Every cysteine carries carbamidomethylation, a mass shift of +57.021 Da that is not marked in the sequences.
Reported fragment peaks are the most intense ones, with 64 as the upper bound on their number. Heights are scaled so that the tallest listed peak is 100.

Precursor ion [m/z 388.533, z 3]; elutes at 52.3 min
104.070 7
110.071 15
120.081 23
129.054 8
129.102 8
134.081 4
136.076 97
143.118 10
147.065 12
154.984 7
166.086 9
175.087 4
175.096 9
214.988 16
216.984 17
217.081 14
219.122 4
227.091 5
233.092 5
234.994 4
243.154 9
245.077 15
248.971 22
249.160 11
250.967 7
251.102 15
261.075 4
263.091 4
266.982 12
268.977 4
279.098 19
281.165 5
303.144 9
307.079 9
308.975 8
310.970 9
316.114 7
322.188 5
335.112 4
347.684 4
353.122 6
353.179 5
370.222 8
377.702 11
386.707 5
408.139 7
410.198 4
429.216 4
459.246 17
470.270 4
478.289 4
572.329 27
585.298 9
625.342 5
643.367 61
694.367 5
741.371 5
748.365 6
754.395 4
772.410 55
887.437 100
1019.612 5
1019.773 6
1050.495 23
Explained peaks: 166.086 = y_1 | 303.144 = y_2 | 459.246 = y_3 | 572.329 = y_4 | 643.367 = y_5 | 322.188 = y_5^2 | 772.410 = y_6 | 386.707 = y_6^2 | 887.437 = y_7 | 1050.495 = y_8 | 754.395 = y_6-H2O | 377.702 = y_6-H2O^2 | 249.160 = a_2 | 217.081 = internal-DE-CO | 245.077 = internal-DE | 251.102 = internal-YD-CO | 279.098 = internal-YD | 316.114 = internal-DEA | 408.139 = internal-YDE | 470.270 = internal-EAIR | 478.289 = internal-AIRH | 110.071 = imm(H) | 120.081 = imm(F) | 136.076 = imm(Y)
Best hit: LYDEAIRHF 99%
Calculated monoisotopic mass: 1162.5771 Da | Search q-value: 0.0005 | From protein: Tetratricopeptide repeat protein 13 (TTC13, Q8NBP0) | Neutral mass: 1162.577 Da

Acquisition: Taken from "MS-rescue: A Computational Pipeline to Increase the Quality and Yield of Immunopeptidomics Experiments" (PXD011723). Organism of origin: Homo sapiens. Experimental condition: strain: Jurkat; material: cells; health: T-cell acute lymphoblastic leukemia; treatment: lysis with Triton X-100; dose: 0.113% (w/v); detergent concentration: high relative to critical micelle concentration; extract: HLA class I immunoprecipitation (W6/32); fraction: pooled odd fractions. No protease step here; the peptides were measured undigested. MS/MS acquired on Orbitrap Fusion Lumos.